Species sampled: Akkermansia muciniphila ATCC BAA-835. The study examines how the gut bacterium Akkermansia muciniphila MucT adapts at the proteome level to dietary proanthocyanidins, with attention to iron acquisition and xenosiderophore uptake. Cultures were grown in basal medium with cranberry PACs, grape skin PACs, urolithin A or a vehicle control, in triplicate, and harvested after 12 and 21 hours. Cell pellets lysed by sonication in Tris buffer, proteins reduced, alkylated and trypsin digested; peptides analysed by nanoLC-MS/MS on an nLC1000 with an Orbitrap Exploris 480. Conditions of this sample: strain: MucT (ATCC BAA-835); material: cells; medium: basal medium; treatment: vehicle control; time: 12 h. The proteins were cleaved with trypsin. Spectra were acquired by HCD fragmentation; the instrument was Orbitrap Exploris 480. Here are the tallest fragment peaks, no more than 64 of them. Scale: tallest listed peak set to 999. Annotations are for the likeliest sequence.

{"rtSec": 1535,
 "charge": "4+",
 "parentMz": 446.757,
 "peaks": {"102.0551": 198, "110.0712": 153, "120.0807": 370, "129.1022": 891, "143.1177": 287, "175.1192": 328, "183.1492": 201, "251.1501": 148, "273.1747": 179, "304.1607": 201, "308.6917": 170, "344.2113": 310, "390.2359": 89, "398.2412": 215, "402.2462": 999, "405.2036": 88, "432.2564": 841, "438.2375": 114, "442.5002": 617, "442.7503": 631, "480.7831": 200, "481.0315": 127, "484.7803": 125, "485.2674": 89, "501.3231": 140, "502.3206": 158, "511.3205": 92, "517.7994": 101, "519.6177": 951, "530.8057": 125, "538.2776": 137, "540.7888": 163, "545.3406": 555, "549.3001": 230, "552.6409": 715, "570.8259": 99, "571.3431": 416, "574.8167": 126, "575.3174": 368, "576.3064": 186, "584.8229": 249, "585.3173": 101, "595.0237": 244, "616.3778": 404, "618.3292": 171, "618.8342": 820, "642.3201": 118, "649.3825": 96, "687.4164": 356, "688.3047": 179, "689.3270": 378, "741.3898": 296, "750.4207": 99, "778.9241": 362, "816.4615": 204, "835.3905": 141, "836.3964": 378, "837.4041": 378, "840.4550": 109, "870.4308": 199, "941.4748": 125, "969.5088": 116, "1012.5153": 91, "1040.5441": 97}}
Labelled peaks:
m/z 175.1192: y1+
m/z 304.1607: y2+
m/z 432.2564: y3+
m/z 545.3406: y4+
m/z 273.1747: y4++
m/z 616.3778: y5+
m/z 308.6917: y5++
m/z 687.4164: y6+
m/z 344.2113: y6++
m/z 816.4615: y7+
m/z 778.9241: y14++
m/z 519.6177: y14+++
m/z 552.6409: y15+++
m/z 484.7803: b9++
m/z 549.3001: b10++
m/z 584.8229: b11++
m/z 540.7888: b10-NH3++
m/z 576.3064: b11-NH3++
m/z 442.5002: precursor-NH3++++
m/z 102.0551: immonium E
m/z 442.7503: precursor-NH3++++ M+1
Top candidate: KVGALRDEVEAAIKER (confident)
Mods: none | Molecular formula: C76H134N24O25 | Theoretical neutral mass: 1782.9952 Da | Share of listed intensity explained: 45% | Bonds covered: 9 of 15 | Protein's organism: Akkermansia muciniphila